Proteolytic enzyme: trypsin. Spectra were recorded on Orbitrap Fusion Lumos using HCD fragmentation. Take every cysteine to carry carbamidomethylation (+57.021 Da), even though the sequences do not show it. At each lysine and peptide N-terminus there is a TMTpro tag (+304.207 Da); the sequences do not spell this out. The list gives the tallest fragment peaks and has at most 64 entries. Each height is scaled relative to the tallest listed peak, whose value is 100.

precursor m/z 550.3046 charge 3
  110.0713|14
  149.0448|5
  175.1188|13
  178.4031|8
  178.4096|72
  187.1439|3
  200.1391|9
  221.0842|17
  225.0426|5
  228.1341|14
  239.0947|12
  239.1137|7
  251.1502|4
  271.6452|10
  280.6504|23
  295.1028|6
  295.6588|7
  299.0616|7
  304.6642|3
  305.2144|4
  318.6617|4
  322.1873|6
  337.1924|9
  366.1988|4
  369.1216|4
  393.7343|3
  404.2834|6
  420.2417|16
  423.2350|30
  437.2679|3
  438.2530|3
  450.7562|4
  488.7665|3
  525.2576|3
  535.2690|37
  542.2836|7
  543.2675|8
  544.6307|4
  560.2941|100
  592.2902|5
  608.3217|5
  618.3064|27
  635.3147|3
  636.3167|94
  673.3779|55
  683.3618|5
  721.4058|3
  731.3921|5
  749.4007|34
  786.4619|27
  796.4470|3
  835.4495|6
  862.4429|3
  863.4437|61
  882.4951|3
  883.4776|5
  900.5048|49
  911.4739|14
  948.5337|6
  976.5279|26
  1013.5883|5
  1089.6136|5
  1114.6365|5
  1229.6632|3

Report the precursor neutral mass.
Taking the proton mass 1.00728 off the m/z and then multiplying by 3 gives 1647.892 Da.

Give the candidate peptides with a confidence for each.
DN(+0.98)TINLIHTFR [99%]

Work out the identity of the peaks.
110.0713 [immonium H]; 175.1188 [y1+]; 200.1391 [internal IN-CO]; 228.1341 [internal IN]; 239.1137 [internal HT]; 251.1502 [internal IH]; 271.6452 [y4-H2O++]; 280.6504 [y4++]; 305.2144 [tag ion]; 322.1873 [y2+]; 337.1924 [y5++]; 393.7343 [y6++]; 420.2417 [b1+]; 423.2350 [y3+]; 450.7562 [y7++]; 535.2690 [b2+]; 542.2836 [y4-H2O+]; 543.2675 [y4-NH3+]; 544.6307 [p-NH3+++]; 560.2941 [y4+]; 608.3217 [a3+]; 618.3064 [b3-H2O+]; 636.3167 [b3+]; 673.3779 [y5+]; 721.4058 [a4+]; 731.3921 [b4-H2O+]; 749.4007 [b4+]; 786.4619 [y6+]; 835.4495 [a5+]; 863.4437 [b5+]; 882.4951 [y7-H2O+]; 883.4776 [y7-NH3+]; 900.5048 [y7+]; 948.5337 [a6+]; 976.5279 [b6+]; 1013.5883 [y8+]; 1089.6136 [b7+]; 1114.6365 [y9+]; 1229.6632 [y10+]

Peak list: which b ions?
b1, b2, b3, b4, b5, b6 and b7.

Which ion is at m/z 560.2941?
For m/z 560.2941, the assignment is y4+: the last 4 residues (HTFR), charge 1+.

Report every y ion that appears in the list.
y1, y2, y3, y4, y5, y6, y7, y8, y9 and y10.